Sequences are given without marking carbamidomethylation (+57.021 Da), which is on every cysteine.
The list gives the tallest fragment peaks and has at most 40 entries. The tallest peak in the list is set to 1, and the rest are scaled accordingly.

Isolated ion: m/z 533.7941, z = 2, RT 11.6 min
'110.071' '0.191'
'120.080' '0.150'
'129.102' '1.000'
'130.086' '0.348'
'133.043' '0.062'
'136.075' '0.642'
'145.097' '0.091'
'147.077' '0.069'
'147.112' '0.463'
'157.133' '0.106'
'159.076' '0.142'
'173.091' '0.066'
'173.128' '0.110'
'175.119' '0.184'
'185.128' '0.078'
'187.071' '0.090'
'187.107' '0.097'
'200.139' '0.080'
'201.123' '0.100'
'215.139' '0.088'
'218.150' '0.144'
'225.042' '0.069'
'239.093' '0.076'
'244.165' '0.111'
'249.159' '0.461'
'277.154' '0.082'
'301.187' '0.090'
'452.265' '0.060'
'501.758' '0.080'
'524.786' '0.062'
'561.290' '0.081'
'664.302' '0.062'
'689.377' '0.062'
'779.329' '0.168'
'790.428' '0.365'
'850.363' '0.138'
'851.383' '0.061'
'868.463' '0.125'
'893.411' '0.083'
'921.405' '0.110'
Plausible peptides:
#1 YITKEDVAK | very high
Molecular formula: C48H79N11O16; Precursor error: +2.8 ppm; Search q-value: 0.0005; Peptide ends: one end was not made by the enzyme; Residues whose order the peaks leave open: Y1-I2, E5-V7
Labelled peaks:
y1-H2O	129.102
Y immonium	136.075
y1	147.112
a2	249.159
y7	790.428
y1-NH3	130.086
y2	218.150
y2-NH3	201.123
IT internal	215.139
b2	277.154
y5	561.290
y2-H2O	200.139
y6	689.377
p-H2O++	524.786

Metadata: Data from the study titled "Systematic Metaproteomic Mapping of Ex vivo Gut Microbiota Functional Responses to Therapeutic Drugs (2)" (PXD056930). Experimental condition: organism: human gut metagenome; material: feces (ex vivo cultured gut microbiota). Proteolytic enzyme: trypsin. Note that the data were acquired on Orbitrap Exploris 480 with HCD fragmentation.